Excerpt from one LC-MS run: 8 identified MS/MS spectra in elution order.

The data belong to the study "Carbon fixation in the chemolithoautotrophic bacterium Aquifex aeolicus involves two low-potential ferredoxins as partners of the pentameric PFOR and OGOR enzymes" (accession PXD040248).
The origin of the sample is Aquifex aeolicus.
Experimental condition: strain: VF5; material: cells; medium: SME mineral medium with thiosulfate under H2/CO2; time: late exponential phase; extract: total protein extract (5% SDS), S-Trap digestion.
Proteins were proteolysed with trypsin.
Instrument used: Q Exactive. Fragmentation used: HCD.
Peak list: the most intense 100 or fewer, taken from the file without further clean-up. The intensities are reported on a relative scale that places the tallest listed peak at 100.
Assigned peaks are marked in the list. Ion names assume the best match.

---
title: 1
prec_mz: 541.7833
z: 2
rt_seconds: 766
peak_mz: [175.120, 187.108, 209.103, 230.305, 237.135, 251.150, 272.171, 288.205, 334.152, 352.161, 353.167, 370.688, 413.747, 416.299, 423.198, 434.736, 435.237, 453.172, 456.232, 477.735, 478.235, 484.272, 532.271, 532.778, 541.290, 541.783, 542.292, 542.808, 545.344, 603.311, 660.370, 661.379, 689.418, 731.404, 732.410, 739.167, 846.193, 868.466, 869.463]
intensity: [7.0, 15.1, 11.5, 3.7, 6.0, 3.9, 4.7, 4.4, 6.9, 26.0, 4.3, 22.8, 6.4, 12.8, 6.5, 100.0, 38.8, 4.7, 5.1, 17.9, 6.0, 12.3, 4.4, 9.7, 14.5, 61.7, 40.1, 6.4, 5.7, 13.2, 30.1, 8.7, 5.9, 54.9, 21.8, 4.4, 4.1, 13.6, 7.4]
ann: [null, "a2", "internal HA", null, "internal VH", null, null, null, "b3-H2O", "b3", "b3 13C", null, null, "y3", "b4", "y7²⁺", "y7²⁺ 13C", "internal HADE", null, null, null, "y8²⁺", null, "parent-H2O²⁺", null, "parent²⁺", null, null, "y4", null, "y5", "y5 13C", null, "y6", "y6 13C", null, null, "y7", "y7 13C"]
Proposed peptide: DVHADEIRK
P(correct): 99%
Molecular formula: C45H75N15O16; Protein: 2-oxoglutarate:ferredoxin oxidoreductase (aq_1166, O67228); Stretches of unproven order: I7-K9

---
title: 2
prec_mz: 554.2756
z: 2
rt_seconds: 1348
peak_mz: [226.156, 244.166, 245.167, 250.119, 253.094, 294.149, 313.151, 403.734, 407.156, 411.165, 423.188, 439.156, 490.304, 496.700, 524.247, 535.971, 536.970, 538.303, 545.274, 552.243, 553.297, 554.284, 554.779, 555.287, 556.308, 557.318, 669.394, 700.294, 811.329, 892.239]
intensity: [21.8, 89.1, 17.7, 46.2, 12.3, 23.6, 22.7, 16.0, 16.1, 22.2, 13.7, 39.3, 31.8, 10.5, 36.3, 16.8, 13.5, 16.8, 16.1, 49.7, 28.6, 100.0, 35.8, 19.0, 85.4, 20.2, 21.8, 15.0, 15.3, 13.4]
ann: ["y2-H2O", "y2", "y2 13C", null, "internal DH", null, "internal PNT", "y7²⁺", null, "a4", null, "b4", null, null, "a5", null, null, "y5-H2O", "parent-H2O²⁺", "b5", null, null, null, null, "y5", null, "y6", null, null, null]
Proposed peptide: GEDHIPNTPK
P(correct): 90%
Molecular formula: C47H74N14O17; Protein: Glutamate--tRNA ligase (gltX, O67271); Stretches of unproven order: G1-D3, P6-T8, P9-K10

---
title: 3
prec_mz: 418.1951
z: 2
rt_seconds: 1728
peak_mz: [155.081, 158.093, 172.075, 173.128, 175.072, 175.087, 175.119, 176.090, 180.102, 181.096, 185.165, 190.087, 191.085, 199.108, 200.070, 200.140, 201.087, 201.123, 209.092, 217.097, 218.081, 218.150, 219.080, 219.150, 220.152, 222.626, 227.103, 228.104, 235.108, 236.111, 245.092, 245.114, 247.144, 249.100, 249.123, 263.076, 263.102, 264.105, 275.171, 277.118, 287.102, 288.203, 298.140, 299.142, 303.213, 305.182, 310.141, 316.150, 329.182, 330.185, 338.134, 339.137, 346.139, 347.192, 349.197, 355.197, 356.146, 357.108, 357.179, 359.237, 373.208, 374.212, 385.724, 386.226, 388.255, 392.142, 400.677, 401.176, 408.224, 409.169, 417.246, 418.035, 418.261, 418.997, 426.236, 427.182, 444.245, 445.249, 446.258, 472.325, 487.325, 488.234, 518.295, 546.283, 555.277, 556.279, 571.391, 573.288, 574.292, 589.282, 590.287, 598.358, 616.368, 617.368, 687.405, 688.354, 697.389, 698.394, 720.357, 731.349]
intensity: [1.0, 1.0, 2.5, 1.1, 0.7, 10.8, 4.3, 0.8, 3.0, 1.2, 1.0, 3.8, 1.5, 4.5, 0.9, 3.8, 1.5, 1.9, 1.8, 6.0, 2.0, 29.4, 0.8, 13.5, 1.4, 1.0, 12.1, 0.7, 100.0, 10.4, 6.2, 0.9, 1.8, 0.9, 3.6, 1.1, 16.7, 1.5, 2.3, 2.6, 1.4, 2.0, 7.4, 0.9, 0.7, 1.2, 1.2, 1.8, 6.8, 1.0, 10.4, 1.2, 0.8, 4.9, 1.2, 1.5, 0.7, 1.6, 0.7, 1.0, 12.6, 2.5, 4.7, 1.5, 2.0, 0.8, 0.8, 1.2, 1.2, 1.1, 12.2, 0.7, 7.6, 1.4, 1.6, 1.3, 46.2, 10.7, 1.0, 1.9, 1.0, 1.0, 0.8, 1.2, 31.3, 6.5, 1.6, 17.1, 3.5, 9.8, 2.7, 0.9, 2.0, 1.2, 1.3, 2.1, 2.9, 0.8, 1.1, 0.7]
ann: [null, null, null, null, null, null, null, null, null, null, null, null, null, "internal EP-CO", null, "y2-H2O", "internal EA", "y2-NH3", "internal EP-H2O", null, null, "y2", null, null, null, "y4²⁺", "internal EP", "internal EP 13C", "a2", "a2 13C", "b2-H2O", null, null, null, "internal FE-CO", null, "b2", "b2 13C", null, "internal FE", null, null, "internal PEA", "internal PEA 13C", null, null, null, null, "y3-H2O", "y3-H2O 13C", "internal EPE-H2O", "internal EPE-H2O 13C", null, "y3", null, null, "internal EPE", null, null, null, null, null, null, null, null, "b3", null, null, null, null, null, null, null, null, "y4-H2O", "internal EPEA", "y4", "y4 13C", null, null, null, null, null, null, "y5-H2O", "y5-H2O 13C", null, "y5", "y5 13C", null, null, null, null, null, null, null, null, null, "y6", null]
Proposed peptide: DFEPEAK
P(correct): 99%
Molecular formula: C37H54N8O14; Protein: ATP synthase subunit alpha (atpA, O66907); Stretches of unproven order: A6-K7

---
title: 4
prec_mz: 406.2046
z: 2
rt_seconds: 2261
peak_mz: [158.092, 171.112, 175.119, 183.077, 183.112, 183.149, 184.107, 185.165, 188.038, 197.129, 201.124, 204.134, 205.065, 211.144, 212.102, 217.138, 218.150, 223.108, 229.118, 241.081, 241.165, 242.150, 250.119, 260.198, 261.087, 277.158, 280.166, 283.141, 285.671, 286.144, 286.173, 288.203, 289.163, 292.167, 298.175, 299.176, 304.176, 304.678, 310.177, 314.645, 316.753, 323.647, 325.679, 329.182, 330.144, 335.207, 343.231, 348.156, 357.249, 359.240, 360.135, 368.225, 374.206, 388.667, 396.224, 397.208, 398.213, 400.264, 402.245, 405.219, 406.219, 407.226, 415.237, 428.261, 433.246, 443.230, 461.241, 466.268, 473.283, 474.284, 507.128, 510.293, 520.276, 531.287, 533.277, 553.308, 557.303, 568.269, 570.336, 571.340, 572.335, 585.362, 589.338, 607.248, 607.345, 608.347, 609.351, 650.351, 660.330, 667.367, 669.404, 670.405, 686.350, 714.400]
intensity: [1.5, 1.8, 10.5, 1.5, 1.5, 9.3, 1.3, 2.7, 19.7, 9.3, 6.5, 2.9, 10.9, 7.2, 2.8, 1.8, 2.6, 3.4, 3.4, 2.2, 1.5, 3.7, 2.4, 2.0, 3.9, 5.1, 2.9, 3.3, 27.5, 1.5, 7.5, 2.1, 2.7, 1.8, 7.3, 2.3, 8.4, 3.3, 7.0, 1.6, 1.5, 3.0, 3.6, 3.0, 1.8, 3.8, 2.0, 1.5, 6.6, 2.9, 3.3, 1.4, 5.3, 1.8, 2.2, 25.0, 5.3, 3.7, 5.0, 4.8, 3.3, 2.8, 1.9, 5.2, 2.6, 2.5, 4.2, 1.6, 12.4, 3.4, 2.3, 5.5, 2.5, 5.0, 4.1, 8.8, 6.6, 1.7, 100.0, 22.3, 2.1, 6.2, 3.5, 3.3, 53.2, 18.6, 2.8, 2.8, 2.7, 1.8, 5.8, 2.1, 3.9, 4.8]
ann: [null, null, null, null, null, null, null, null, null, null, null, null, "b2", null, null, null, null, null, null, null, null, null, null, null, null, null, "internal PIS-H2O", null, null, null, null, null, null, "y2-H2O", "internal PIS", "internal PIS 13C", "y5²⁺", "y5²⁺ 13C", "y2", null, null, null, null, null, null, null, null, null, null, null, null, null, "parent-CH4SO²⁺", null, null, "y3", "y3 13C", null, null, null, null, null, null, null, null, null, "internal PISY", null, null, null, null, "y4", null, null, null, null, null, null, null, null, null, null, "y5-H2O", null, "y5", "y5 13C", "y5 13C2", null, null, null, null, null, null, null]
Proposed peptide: GM(ox)PISYK
P(correct): 99%
Molecular formula: C36H58N8O11S; Protein: DUF302 domain-containing protein (aq_598, O66857); Stretches of unproven order: G1-M2, Y6-K7
Probable second peptide in the scan: AAVPNALR (2+), giving y1 175.119, b3 242.150, y2 288.203, y3 359.240, y4 473.283, y5 570.336, y6 669.404

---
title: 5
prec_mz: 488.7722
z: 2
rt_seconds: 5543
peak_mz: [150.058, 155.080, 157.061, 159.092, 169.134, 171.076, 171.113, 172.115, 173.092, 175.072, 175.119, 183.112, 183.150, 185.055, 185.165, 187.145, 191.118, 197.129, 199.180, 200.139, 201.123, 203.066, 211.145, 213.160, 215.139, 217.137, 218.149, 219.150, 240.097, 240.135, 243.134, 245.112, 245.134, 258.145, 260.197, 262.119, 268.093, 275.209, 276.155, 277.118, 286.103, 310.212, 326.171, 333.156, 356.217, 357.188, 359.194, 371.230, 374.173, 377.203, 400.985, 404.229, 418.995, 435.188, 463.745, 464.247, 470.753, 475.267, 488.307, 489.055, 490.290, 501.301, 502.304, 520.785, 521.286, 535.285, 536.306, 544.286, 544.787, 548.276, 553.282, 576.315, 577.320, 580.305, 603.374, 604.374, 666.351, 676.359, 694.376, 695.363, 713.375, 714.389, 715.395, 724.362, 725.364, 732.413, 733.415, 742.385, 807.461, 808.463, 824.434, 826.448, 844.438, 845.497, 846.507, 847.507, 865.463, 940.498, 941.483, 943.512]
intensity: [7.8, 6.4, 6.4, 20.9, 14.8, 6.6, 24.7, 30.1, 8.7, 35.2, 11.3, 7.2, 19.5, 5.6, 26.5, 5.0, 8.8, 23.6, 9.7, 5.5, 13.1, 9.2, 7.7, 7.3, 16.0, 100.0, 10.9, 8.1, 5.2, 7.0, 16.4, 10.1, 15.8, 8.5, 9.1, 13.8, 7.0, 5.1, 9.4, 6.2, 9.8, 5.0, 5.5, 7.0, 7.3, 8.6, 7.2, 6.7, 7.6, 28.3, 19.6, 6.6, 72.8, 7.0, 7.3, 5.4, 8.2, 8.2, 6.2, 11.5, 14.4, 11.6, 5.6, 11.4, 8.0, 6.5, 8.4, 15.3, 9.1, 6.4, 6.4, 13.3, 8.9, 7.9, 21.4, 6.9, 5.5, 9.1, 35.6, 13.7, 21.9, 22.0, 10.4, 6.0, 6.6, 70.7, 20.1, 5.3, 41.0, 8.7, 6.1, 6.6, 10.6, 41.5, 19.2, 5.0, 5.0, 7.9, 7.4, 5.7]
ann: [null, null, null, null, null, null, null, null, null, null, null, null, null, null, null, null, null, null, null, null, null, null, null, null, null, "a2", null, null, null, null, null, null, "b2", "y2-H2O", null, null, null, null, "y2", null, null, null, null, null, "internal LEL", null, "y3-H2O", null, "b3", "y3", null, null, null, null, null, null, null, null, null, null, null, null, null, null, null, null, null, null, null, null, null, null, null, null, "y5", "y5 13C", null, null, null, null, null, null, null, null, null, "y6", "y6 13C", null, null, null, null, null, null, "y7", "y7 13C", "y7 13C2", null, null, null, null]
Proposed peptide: MLELLTEK
P(correct): 99%
Molecular formula: C43H77N9O14S; Protein: Signal recognition particle protein (ffh, O67615); Stretches of unproven order: E7-K8
Probable second peptide in the scan: DSTAFNIHTAWAK (3+), giving b2 203.066, y2 218.149, y3 404.229, y4 475.267, y5 576.315, y6 713.375, y8 940.498

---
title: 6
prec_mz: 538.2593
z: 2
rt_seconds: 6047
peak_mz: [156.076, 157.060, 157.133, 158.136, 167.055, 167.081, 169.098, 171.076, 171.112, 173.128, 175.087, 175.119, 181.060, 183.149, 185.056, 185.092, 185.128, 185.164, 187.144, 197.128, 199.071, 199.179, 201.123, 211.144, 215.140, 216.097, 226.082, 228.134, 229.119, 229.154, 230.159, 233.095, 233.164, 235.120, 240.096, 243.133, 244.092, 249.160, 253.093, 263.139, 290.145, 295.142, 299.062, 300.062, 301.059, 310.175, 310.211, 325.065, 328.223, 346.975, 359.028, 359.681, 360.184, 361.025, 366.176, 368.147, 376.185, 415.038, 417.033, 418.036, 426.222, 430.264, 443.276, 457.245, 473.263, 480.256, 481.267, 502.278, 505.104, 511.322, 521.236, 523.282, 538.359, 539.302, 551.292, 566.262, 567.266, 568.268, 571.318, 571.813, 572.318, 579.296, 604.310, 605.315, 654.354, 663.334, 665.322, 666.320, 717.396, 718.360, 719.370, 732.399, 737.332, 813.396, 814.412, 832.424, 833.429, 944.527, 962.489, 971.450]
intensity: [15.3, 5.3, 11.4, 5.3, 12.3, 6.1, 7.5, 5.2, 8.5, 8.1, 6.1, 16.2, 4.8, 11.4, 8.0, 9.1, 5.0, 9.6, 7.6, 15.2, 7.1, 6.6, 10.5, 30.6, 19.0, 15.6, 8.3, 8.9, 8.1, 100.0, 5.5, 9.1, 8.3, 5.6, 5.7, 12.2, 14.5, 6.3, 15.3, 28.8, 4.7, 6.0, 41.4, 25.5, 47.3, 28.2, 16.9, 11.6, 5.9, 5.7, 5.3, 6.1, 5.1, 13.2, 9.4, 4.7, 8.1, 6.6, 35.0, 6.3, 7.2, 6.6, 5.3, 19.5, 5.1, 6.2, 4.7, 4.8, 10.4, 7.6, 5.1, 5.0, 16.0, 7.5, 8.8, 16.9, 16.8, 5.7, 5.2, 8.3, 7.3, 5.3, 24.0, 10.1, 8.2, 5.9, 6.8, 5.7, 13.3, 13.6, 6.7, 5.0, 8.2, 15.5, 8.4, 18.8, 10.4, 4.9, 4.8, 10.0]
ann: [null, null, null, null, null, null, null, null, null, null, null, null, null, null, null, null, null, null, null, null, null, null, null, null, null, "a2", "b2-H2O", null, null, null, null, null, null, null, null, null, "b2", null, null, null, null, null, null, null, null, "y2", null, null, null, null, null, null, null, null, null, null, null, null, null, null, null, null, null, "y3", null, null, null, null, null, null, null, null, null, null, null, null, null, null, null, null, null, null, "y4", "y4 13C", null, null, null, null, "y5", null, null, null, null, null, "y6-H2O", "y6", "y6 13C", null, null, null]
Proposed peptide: NEDIFFYK
P(correct): 90%
Molecular formula: C52H70N10O15; Protein: Probable nicotinate-nucleotide adenylyltransferase (nadD, O66452); Stretches of unproven order: N1-E2, Y7-K8

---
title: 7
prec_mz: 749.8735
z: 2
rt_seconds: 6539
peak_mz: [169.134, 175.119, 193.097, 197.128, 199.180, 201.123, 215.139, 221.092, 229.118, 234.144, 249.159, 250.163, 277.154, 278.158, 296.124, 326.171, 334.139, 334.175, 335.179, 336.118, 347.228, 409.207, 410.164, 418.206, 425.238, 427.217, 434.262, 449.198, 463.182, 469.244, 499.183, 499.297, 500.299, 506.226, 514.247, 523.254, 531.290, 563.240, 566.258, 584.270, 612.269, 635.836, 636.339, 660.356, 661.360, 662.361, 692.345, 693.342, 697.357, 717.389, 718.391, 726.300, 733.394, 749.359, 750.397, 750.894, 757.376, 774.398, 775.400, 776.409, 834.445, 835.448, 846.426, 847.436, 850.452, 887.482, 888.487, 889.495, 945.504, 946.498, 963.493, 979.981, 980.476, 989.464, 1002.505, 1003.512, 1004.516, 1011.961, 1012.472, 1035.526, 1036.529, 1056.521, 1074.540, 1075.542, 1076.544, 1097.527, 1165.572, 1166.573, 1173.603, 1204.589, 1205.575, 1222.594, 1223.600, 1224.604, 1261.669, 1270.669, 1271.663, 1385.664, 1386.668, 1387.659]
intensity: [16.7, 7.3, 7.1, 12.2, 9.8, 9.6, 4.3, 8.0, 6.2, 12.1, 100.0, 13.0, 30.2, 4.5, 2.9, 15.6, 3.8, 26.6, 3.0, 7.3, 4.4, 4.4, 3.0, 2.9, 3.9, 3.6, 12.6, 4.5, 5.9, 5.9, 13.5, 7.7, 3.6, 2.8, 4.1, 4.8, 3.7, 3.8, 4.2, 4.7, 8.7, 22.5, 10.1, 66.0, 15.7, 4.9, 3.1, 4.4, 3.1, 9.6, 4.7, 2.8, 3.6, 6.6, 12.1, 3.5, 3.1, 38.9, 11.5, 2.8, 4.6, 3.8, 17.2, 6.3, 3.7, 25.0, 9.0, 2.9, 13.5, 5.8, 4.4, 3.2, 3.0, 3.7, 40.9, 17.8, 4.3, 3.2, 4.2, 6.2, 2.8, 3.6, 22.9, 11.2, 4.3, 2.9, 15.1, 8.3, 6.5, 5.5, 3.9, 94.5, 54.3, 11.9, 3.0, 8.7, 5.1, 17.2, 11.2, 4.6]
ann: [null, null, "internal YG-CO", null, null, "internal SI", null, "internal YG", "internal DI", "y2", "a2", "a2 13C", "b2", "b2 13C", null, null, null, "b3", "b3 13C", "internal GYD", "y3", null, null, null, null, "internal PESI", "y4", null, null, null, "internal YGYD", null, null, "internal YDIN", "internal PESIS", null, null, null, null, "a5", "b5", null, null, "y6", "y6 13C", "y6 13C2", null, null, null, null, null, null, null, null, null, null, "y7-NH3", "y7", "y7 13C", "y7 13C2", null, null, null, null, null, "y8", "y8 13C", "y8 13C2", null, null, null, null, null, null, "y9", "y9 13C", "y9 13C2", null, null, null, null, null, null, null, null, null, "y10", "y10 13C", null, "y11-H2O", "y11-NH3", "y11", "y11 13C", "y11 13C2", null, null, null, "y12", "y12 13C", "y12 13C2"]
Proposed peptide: IYGYDINPESISK
P(correct): 99%
Molecular formula: C68H103N15O23; Protein: prephenate dehydrogenase (tyrA, O67636); Stretches of unproven order: P8-E9, S12-K13

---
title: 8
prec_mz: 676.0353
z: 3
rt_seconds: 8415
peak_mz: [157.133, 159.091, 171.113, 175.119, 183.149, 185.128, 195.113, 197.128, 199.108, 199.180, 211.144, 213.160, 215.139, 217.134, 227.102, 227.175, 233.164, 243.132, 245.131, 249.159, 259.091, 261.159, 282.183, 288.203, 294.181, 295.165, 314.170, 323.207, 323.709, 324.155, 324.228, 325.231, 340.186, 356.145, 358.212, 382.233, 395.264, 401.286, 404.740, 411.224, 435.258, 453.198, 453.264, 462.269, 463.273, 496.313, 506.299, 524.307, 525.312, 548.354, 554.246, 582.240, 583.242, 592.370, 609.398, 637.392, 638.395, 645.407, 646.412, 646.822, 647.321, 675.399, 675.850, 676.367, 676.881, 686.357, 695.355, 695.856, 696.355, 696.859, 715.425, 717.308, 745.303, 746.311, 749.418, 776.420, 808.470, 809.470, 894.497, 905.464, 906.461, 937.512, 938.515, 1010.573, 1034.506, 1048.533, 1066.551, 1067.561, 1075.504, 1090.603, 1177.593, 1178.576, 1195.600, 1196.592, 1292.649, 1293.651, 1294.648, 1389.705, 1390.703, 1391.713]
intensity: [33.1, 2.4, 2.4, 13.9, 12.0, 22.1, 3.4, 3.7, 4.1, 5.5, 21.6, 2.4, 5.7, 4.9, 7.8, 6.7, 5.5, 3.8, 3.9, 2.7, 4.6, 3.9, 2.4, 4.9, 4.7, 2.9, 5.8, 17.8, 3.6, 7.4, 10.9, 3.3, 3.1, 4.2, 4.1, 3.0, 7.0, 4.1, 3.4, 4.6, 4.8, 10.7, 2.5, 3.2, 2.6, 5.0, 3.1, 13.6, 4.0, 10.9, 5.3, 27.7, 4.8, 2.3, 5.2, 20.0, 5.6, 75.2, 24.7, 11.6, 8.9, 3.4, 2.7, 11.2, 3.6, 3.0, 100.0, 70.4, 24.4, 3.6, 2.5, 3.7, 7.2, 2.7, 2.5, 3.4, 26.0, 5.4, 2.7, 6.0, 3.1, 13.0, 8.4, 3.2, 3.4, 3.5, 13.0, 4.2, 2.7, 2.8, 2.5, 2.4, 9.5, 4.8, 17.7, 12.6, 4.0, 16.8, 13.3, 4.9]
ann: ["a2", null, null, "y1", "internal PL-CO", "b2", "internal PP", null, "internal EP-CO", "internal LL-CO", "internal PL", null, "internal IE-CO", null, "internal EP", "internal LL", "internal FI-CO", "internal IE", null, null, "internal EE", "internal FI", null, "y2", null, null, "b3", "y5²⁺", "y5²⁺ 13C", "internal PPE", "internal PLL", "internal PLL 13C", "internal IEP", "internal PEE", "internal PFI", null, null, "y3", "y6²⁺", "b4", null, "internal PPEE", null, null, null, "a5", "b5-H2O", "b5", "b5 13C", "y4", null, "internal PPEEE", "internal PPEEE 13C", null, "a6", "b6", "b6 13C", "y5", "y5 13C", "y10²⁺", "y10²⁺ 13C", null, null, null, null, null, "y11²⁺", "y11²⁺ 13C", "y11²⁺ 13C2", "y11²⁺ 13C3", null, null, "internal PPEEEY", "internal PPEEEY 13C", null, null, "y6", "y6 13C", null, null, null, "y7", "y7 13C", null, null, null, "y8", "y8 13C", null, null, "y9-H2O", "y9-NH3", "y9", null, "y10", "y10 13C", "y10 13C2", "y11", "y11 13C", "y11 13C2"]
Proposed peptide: AIEPLLPPEEEYPFIIR
P(correct): 99%
Molecular formula: C97H148N20O27; Protein: Polyribonucleotide nucleotidyltransferase (pnp, O66593); Stretches of unproven order: A1-I2